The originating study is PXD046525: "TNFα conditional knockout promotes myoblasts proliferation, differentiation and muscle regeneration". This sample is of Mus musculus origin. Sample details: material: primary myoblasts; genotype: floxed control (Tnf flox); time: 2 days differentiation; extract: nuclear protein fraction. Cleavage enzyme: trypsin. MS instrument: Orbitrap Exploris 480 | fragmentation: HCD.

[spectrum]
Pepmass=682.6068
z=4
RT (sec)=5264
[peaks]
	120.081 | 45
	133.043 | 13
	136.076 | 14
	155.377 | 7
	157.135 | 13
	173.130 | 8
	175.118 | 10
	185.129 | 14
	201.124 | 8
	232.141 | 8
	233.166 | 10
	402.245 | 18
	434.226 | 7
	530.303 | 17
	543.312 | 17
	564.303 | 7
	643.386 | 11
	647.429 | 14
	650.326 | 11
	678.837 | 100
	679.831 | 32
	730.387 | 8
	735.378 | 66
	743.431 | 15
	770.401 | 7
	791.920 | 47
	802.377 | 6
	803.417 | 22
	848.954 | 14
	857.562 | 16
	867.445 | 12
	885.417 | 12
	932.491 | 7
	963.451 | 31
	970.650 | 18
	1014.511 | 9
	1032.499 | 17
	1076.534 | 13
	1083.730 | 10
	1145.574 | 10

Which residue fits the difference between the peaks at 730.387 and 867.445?
It works out to 137.058, which fits histidine (H) (residue mass 137.059).

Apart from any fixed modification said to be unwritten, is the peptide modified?
Yes, deamidation on N5.

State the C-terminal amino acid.
Arginine [R].

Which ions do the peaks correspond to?
120.08 is immonium F | 157.14 is a2 | 175.12 is y1 | 185.13 is b2 | 434.23 is y7^2+ | 564.30 is y9^2+ | 650.33 is y11^2+ | 678.84 is y12^2+ | 730.39 is y6 | 735.38 is y13^2+ | 770.40 is b7 | 791.92 is y14^2+ | 867.45 is y7 | 885.42 is b8 | 1014.51 is y8 | 1032.50 is b9 | 1145.57 is b10

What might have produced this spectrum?
LALEN(+0.98)EVDFILLGGDLFHENKPSR
Estimated confidence: 90%

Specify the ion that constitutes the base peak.
m/z 678.837, ion y12^2+, the last 12 residues (GGDLFHENKPSR), charge 2+.

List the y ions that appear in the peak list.
y1, y6, y7, y8, y9, y11, y12, y13 and y14.

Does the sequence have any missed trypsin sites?
None present.